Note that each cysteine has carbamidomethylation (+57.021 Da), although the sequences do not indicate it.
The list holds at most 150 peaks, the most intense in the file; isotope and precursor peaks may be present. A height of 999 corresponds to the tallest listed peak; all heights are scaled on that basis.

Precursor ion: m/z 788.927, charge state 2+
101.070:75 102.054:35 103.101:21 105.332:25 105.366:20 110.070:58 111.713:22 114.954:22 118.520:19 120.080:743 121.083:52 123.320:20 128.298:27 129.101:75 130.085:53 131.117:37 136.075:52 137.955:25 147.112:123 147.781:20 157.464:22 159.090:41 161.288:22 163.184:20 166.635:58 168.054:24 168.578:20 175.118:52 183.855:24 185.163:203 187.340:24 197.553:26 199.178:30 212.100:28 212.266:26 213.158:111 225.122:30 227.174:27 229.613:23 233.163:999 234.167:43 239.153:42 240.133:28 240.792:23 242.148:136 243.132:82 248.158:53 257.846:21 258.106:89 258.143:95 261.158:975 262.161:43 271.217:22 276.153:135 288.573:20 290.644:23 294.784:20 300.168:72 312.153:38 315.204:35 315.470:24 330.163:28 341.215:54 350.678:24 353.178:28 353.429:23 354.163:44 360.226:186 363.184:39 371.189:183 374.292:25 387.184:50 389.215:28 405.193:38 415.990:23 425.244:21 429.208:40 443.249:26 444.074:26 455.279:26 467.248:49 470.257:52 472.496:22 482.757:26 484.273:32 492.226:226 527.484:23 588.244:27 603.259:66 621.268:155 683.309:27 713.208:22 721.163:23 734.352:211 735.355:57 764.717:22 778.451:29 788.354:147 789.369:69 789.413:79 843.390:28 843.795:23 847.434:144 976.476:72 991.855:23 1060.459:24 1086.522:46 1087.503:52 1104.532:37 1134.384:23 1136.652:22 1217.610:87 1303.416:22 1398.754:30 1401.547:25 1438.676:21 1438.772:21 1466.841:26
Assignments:
mz,ion
233.163,a2
261.158,b2
120.080,imm(F)
492.226,y4
734.352,y6
185.163,int(LV-CO)
360.226,b3
371.189,int(LQE)
621.268,y5
847.434,y7
242.148,int(LQ)
276.153,y2
147.112,y1
213.158,int(LV)
258.143,y2-H2O
258.106,int(QE)
1217.610,y10
243.132,int(EI)
129.101,y1-H2O
101.070,imm(Q)
976.476,y8
603.259,y5-H2O
735.355,y6 iso1
341.215,int(VLQ)
130.085,y1-NH3
1087.503,y9-NH3
470.257,int(VLQE)
121.083,imm(F) iso1
387.184,y3-H2O
1086.522,y9-H2O
262.161,b2 iso1
234.167,a2 iso1
312.153,int(LES-H2O)
405.193,y3
1104.532,y9
102.054,imm(E)
484.273,int(LQEI)
225.122,int(EI-H2O)
199.178,int(IL-CO)
353.178,int(LQE-H2O)
330.163,int(LES)
227.174,int(IL)
443.249,int(ILES)
Call: FLVLQEILESEEK (0.99)
Formula: C72H117N15O24 | Matched intensity: 72% | Bond coverage: 11 of 12 | Species: Homo sapiens

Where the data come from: The sample was sourced from Homo sapiens. Conditions of this sample: clinical group: histologically normal; time: adult; material: platelets; extract: basic reversed-phase peptide fractionation; method: basic reversed-phase fractionation, LTQ Orbitrap Velos; fraction: 14. Fragment ions were generated by HCD.